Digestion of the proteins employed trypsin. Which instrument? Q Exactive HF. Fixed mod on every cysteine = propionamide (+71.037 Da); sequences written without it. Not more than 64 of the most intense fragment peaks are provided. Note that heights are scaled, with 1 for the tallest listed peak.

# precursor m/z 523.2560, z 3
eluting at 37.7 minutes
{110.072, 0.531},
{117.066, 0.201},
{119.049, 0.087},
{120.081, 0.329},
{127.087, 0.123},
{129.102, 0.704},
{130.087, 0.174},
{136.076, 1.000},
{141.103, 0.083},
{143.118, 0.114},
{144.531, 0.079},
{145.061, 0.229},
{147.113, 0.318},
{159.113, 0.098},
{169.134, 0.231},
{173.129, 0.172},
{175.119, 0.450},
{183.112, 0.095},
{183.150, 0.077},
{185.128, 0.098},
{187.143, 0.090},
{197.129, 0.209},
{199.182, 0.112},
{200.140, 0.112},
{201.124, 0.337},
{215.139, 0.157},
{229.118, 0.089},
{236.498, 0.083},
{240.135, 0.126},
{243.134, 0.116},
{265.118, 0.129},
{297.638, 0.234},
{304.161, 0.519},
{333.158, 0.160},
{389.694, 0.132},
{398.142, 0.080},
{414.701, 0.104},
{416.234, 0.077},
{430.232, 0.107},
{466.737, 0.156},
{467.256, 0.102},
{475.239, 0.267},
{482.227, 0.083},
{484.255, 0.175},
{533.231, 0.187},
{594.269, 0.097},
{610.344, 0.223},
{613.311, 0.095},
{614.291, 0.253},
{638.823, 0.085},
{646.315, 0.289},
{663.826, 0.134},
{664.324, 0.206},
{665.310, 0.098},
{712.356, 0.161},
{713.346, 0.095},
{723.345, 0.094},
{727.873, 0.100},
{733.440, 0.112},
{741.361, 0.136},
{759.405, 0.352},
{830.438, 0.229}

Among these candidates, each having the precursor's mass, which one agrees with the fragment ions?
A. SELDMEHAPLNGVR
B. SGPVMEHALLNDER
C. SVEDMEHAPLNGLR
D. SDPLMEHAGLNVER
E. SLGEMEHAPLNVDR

Choose B, SGPVMEHALLNDER. The b and y ion matches total 1 for A, 11 for B, 1 for C, 2 for D and 2 for E.

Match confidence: very high
Assigned peaks:
imm H 110.072
a(2) 117.066
b(2) 145.061
y(1) 175.119
y(2) 304.161
y(12) 3+ 475.239
y(8) 2+ 484.255
y(4) 533.231
internal PVMEH 594.269
y(10) 2+ 614.291
y(5) 646.315
y(11) 2+ 663.826
y(11) 2+ iso1 664.324
internal PVMEHA 665.310
y(12) 2+ 712.356
y(6) 759.405
y(7) 830.438